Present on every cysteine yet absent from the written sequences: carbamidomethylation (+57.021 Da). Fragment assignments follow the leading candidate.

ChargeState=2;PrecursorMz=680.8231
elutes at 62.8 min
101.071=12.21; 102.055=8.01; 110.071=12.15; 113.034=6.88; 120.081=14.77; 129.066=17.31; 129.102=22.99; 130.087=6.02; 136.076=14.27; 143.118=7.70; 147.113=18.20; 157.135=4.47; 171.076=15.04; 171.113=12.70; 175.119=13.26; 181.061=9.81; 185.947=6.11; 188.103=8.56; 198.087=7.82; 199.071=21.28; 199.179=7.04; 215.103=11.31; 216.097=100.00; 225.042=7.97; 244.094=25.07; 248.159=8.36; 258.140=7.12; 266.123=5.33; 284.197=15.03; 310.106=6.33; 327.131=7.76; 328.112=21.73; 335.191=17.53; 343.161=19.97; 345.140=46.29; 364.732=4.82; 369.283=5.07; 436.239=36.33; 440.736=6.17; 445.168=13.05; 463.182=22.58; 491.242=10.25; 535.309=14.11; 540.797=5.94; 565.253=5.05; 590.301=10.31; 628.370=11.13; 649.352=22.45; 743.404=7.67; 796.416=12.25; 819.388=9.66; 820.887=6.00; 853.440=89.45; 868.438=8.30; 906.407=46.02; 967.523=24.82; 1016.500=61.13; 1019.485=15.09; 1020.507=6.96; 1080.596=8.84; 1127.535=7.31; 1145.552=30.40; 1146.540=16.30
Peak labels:
147.113  y1
248.159  y2
335.191  y3
436.239  y4
535.309  y5
649.352  y6
796.416  y7
853.440  y8
1016.500  y9
1145.552  y10
216.097  b2
345.140  b3
129.102  y1-H2O
130.087  y1-NH3
1127.535  y10-H2O
198.087  b2-H2O
199.071  b2-NH3
327.131  b3-H2O
328.112  b3-NH3
188.103  a2
244.094  internal NE
102.055  immonium E
120.081  immonium F
136.076  immonium Y
Top candidate: TNEYGFNVTSTK - 99%
Molecular formula: C59H89N15O22 | Matched intensity: 58% | Cleavages seen: 10 of 11 | Protein match: DUF2140 family protein (BATR1942_08715, A0ABN3ZES4) | Neutral mass: 1359.632 Da | Stretches of unproven order: T1-N2

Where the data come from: Organism: Bacillus atrophaeus ATCC 9372. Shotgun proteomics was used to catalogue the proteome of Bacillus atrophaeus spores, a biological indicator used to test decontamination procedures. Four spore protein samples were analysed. Conditions of this sample: strain: ATCC 9372; material: spores; extract: SDS-PAGE single band, trypsin digest. Proteins were proteolysed with trypsin. Analysis was carried out on Q Exactive HF.